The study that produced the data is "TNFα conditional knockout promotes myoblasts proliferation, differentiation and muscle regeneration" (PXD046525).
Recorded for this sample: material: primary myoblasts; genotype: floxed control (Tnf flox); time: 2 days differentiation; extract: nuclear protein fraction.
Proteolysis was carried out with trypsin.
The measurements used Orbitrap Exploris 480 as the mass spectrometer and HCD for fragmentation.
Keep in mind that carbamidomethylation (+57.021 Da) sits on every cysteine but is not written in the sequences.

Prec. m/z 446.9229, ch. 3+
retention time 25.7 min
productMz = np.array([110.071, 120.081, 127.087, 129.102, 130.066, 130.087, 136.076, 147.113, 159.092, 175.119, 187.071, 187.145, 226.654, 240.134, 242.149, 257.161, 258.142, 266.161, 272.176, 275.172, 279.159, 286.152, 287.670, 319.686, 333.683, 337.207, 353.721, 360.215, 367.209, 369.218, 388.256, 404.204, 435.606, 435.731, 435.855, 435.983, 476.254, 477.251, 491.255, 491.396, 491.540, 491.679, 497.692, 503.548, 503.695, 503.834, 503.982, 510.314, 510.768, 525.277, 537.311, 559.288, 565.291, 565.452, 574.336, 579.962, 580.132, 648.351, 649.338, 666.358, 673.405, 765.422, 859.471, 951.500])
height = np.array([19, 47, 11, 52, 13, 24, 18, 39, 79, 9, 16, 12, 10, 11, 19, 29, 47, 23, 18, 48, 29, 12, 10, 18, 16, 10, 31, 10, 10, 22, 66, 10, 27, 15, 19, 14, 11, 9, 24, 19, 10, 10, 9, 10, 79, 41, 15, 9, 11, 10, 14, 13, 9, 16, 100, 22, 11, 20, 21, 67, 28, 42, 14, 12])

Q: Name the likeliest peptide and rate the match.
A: {"KHTLGEVWIQK": 0.99}

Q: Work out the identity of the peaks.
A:
110.071 imm. H
129.102 y1-18
130.087 y1-17
147.113 y1
159.092 imm. W
187.071 internal GE
242.149 internal IQ
257.161 y2-18
258.142 y2-17
266.161 b2
275.172 y2
279.159 y4-17^2+
287.670 y4^2+
333.683 b6^2+
337.207 y5^2+
367.209 b3
388.256 y3
476.254 b8^2+
537.311 b5
574.336 y4
648.351 b6-18
649.338 b6-17
666.358 b6
673.405 y5
765.422 b7
859.471 y7
951.500 b8

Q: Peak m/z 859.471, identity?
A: The peak at m/z 859.471 is y7: the last 7 residues (GEVWIQK), charge 1+.